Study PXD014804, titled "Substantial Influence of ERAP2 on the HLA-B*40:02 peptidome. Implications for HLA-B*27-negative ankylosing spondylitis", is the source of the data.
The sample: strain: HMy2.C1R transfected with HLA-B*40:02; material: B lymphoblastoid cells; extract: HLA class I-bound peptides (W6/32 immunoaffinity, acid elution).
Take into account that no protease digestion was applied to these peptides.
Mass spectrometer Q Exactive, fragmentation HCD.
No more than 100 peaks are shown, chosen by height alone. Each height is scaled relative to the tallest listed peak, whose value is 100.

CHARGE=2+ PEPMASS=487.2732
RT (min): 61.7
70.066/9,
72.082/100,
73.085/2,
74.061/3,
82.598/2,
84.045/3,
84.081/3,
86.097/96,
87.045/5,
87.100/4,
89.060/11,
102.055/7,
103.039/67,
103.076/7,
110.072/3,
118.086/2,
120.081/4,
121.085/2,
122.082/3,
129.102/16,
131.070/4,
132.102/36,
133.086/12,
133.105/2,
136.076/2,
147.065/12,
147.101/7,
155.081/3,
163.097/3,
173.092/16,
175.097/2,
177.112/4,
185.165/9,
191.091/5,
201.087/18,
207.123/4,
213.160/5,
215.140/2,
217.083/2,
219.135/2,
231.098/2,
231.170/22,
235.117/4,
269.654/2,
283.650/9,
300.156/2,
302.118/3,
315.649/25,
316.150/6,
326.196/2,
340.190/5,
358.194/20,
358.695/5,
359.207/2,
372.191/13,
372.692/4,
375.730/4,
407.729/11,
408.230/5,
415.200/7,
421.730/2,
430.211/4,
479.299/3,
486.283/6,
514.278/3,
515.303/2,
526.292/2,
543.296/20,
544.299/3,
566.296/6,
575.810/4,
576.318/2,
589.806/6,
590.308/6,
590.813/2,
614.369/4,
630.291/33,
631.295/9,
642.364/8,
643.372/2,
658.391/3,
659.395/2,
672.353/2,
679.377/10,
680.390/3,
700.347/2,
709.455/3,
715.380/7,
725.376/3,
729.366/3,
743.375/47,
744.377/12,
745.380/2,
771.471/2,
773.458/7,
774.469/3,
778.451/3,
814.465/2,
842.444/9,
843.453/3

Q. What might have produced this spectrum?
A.
1. AEKGPM[Oxidation]IVL (prob. 99%)

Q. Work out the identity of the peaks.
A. 70.07: imm. P, 72.08: imm. V, 73.09: imm. V isotope, 84.05: imm. E-H2O, 84.08: imm. K-NH3, 86.10: imm. L/I, 87.10: imm. L/I isotope, 102.06: imm. E, 132.10: y1, 133.11: y1 isotope, 155.08: int. GP, 173.09: a2, 201.09: b2, 213.16: y2-H2O, 231.17: y2, 302.12: int. GPM[Oxidation], 315.65: b6++, 316.15: b6++ isotope, 372.19: b7++, 372.69: b7++ isotope, 415.20: int. GPM[Oxidation]I, 421.73: b8++, 430.21: int. KGPM[Oxidation], 566.30: b6-CH4SO, 630.29: b6, 631.30: b6 isotope, 679.38: b7-CH4SO, 709.46: y7-CH4SO, 715.38: a7, 743.38: b7, 744.38: b7 isotope, 745.38: b7 2nd isotope, 773.46: y7, 842.44: b8, 843.45: b8 isotope

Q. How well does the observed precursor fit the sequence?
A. m/z calculated: 487.2730. Resulting error: +0.5 ppm.

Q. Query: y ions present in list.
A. y1, y2 and y7.

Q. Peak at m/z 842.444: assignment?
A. m/z 842.444: b8, the first 8 residues (AEKGPMIV), charge 1+.

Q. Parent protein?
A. Cell division control protein 6 homolog (CDC6, Q99741), residues 273 to 281.